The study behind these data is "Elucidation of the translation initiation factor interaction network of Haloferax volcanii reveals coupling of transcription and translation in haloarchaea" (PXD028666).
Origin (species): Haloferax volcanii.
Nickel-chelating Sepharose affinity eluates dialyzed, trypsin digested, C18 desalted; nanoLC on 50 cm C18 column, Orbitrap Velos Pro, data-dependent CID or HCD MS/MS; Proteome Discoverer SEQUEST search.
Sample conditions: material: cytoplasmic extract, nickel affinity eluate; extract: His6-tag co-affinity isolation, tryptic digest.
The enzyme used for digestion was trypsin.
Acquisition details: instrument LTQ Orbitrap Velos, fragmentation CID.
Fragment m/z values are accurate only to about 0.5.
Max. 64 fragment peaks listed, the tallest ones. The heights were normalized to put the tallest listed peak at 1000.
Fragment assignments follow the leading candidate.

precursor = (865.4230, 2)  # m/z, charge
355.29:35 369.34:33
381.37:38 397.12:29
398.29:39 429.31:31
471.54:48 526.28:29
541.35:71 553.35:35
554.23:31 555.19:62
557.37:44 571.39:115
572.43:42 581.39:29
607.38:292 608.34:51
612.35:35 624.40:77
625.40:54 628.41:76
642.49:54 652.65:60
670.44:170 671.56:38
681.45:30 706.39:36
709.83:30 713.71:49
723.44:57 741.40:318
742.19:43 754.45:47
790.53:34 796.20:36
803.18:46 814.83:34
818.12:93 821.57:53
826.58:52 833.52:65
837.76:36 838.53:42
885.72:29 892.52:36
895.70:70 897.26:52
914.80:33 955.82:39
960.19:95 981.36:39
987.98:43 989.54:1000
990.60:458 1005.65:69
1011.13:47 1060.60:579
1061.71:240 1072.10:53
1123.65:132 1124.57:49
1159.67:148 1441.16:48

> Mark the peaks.
607.38 = y5 | 706.39 = y6 +V | 892.52 = y8 +AD | 989.54 = y9 +P | 1060.60 = y10 +A | 1159.67 = y11 +V | 571.39 = b6 | 670.44 = b7 +V | 741.40 = b8 +A | 838.53 = b9 +P | 1123.65 = b12 +ADV | 553.35 = b6-H2O | 723.44 = b8-H2O | 642.49 = a7 | 572.43 = b6 M+1 | 608.34 = y5 M+1 | 671.56 = b7 M+1 | 990.60 = y9 M+1 | 1061.71 = y10 M+1 | 1124.57 = b12 M+1

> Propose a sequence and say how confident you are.
ALAEDAVAPADVPGYDR 99%

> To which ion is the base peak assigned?
Assignment for m/z 989.54: y9, i.e. the last 9 residues (PADVPGYDR), charge 1+.